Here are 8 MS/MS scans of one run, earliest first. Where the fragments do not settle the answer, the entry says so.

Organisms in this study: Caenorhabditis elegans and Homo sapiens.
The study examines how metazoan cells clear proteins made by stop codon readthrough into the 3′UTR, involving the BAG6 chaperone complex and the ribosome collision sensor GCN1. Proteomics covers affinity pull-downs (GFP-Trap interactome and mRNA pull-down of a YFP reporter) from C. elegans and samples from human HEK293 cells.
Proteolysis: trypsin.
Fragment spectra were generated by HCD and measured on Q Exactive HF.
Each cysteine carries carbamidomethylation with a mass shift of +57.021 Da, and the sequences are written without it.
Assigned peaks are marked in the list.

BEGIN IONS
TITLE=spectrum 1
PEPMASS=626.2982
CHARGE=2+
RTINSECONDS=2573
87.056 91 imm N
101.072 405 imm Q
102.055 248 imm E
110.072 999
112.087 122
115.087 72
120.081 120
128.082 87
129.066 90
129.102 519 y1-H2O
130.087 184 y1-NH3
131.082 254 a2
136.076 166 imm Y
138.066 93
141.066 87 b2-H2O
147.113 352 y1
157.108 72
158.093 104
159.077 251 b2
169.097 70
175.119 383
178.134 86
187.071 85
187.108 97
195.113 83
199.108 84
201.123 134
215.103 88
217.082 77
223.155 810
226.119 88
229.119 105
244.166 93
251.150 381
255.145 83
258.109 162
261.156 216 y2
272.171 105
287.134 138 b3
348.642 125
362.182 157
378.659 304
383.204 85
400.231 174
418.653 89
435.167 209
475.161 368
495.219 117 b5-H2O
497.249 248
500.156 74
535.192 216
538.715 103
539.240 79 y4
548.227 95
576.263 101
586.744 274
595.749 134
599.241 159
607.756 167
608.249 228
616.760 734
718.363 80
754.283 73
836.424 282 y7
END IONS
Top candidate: SAQEPLSYDNK (confidence 80%); or anything else (confidence 20%)

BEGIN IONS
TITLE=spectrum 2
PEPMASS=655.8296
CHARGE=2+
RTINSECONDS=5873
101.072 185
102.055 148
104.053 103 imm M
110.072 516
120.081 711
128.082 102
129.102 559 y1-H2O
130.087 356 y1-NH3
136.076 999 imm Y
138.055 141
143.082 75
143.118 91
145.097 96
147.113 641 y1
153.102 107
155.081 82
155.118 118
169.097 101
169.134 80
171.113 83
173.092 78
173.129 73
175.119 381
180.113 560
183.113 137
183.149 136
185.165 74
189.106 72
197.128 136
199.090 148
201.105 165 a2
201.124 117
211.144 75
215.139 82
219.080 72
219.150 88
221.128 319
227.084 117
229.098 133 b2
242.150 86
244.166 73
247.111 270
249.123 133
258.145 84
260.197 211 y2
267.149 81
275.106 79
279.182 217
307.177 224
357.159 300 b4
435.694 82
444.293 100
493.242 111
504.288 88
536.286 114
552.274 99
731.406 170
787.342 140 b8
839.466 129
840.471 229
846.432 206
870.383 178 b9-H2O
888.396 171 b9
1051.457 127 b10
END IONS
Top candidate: MPAGVPM[+15.9949]STYLK (confidence 50%); or anything else (confidence 50%)

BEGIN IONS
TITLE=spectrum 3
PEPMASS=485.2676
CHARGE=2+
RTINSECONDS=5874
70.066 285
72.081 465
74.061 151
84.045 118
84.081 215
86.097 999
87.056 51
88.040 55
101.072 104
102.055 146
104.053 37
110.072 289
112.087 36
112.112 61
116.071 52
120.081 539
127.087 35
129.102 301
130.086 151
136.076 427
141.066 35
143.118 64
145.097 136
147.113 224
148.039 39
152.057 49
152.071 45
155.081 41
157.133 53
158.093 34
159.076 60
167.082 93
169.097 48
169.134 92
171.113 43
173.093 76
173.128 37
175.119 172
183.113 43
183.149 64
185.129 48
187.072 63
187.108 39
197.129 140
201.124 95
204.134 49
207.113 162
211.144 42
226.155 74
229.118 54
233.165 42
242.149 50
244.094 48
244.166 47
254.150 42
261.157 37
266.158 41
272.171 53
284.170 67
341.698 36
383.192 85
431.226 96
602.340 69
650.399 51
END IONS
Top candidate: no confident match

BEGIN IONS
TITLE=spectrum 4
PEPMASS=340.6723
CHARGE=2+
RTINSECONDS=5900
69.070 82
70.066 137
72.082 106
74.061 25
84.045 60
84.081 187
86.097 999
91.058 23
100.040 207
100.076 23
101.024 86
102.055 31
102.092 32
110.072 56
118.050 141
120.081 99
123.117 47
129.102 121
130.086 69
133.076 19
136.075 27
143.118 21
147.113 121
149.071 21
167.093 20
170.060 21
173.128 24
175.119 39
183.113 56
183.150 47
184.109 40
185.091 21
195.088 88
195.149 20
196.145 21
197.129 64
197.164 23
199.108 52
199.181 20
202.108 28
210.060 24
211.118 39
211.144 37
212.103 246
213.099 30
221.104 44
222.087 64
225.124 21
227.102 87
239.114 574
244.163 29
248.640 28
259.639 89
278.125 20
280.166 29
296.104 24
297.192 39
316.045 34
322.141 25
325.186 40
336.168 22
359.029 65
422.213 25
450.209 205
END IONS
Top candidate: no confident match

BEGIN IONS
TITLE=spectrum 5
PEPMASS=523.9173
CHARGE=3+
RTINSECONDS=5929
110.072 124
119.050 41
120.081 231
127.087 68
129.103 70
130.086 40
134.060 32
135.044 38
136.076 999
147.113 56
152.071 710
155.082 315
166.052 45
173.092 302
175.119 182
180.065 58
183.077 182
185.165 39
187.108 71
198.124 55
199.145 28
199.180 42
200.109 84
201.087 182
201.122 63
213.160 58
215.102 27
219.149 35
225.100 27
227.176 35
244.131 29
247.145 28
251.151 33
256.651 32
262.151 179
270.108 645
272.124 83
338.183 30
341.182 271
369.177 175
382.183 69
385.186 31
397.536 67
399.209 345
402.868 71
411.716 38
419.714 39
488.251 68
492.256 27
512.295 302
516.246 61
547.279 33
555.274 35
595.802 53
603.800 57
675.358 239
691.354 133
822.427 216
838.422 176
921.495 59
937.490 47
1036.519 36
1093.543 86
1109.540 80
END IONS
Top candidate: no confident match

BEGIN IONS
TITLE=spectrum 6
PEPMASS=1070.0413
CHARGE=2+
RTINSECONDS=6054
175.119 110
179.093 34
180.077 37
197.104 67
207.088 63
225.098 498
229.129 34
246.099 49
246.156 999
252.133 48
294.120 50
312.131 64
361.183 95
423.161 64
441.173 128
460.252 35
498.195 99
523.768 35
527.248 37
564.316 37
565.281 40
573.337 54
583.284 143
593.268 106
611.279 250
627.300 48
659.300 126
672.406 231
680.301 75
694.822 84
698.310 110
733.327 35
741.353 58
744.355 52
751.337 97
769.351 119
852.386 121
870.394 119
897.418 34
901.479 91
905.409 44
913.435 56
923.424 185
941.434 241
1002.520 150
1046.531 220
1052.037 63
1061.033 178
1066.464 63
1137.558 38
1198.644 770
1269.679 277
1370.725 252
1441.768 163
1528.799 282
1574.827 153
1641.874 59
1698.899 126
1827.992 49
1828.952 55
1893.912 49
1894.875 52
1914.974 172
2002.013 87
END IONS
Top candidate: no peptide assigned

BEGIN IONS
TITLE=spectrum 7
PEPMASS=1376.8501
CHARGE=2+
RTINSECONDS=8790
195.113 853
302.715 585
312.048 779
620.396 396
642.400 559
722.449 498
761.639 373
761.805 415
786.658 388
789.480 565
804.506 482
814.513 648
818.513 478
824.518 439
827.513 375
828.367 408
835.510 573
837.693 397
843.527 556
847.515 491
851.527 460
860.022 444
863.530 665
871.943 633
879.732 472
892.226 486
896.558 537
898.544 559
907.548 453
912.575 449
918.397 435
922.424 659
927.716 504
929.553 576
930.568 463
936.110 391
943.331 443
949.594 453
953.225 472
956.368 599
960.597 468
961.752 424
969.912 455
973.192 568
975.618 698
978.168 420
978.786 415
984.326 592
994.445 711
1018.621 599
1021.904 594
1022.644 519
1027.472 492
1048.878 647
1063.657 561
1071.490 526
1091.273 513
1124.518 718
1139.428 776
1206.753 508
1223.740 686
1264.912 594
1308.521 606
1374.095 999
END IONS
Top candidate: not identified

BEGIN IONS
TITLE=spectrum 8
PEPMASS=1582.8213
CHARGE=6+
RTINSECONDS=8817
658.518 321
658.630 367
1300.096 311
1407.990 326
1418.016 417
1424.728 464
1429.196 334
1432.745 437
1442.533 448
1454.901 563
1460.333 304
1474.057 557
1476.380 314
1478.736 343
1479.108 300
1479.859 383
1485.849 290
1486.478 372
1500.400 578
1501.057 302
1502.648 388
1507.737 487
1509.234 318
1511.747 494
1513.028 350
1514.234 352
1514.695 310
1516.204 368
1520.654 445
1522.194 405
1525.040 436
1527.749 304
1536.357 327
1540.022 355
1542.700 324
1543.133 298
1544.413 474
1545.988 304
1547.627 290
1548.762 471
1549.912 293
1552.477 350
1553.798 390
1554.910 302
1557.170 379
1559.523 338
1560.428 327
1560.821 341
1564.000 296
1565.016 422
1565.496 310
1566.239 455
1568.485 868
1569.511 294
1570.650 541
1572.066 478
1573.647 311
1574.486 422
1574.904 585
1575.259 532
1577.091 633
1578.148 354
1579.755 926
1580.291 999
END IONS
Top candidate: not identified